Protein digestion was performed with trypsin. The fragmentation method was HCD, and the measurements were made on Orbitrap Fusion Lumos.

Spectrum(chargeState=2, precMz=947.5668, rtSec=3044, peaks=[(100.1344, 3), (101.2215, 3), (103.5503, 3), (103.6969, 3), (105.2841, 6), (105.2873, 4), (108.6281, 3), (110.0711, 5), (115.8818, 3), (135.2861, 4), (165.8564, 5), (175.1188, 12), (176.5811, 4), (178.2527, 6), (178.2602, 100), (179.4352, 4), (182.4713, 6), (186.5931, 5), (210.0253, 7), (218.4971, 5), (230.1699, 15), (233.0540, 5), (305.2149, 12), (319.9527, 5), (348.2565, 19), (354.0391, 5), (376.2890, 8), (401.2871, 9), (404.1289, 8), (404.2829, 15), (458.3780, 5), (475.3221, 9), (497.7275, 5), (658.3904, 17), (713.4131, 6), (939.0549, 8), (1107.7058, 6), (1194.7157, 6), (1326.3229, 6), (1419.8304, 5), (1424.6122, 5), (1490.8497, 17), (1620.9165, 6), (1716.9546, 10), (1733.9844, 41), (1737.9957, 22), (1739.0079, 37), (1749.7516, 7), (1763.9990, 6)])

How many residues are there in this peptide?
The peptide is 11 residues long.

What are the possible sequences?
#1 [TMTpro]-VAAEK[TMTpro]EQELLR (0.99)

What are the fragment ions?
{"175.12": "y1", "305.21": "whole tag", "376.29": "a1", "401.29": "y3", "404.28": "b1", "475.32": "b2", "658.39": "y5", "939.05": "p-NH3^2+", "1107.71": "b5", "1419.83": "y9", "1490.85": "y10"}

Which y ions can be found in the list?
y1, y3, y5, y9 and y10.

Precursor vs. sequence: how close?
The m/z should be 947.5663 in theory, so the error is +0.5 ppm.